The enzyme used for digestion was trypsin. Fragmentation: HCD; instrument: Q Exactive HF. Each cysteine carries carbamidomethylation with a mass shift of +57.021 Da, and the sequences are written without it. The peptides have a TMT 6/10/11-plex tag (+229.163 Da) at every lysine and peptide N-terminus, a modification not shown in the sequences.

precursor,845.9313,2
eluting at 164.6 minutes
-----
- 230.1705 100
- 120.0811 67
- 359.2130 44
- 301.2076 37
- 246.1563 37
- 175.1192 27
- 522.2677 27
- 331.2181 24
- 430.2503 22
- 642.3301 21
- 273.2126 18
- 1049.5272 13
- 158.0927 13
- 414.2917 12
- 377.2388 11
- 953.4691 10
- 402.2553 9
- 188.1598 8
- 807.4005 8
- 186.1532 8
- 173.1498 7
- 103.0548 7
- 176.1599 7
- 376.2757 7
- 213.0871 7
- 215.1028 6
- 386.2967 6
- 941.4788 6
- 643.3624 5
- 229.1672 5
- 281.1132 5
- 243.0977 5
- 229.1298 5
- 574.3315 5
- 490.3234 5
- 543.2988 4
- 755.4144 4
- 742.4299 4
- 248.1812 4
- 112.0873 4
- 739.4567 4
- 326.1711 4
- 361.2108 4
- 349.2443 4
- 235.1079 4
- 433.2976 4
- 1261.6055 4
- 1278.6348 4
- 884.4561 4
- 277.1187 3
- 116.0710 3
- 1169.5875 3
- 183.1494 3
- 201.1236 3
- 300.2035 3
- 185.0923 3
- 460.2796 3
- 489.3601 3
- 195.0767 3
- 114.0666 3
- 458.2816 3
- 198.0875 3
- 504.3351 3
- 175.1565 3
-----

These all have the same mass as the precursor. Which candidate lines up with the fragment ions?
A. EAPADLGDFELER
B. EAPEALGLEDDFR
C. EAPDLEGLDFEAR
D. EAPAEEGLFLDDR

The answer is C.

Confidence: 0.99
Matched peaks:
230.1705	whole tag
120.0811	F immonium
359.2130	b1
246.1563	y2
175.1192	y1
522.2677	y4
331.2181	a1
430.2503	b2
642.3301	b4
1049.5272	y9
158.0927	y1-NH3
402.2553	a2
807.4005	y7
213.0871	PD internal
941.4788	b7
229.1298	y2-NH3
755.4144	b5
112.0873	R-NH3 immonium
326.1711	PDL internal
1261.6055	y11
884.4561	b6
277.1187	FE internal
1169.5875	b9
185.0923	PD-CO internal